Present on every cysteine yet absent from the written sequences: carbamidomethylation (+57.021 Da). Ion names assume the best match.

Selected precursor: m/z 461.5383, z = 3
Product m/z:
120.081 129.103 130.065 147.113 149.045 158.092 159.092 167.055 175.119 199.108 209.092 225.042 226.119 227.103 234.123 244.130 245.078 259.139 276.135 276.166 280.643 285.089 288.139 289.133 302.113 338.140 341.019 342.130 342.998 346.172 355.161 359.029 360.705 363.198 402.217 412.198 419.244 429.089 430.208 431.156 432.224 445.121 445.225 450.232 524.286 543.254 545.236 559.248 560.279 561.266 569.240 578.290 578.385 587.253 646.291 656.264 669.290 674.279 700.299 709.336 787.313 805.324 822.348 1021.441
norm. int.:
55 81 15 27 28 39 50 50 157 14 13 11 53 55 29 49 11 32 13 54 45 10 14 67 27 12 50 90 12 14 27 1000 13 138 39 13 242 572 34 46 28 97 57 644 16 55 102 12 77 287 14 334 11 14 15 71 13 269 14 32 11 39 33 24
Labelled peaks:
- y1 +R, 175.12
- y2 +T, 276.17
- y3 +S, 363.20
- y4 +S, 450.23
- y5 +Q, 578.29
- y6 +M, 709.34
- b2 +DK, 244.13
- b3 +W, 430.21
- b4 +D, 545.24
- b5 +E, 674.28
- b6 +M, 805.32
- y1-NH3, 158.09
- y2-NH3, 259.14
- y3-NH3, 346.17
- y4-H2O, 432.22
- y5-H2O, 560.28
- y5-NH3, 561.27
- y5-H2O(2+), 280.64
- b2-H2O, 226.12
- b2-NH3, 227.10
- b3-H2O, 412.20
- b5-H2O, 656.26
- b6-H2O, 787.31
- a3, 402.22
- internal-DE, 245.08
- internal-WD, 302.11
- internal-WDE, 431.16
- internal-KWDE, 559.25
- imm. W, 159.09
Interpretation: DKWDEMQSSTR
P(correct): 99%
PTMs: none | Share of listed intensity explained: 50% | Cleavages seen: 9 of 10 | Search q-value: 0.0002 | Stretches of unproven order: D1-K2

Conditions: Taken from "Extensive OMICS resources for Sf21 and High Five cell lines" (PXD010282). The study covers Spodoptera frugiperda and Trichoplusia ni. Digested with trypsin. Where isotope peaks gave a fragment's charge, it was converted to its singly charged m/z.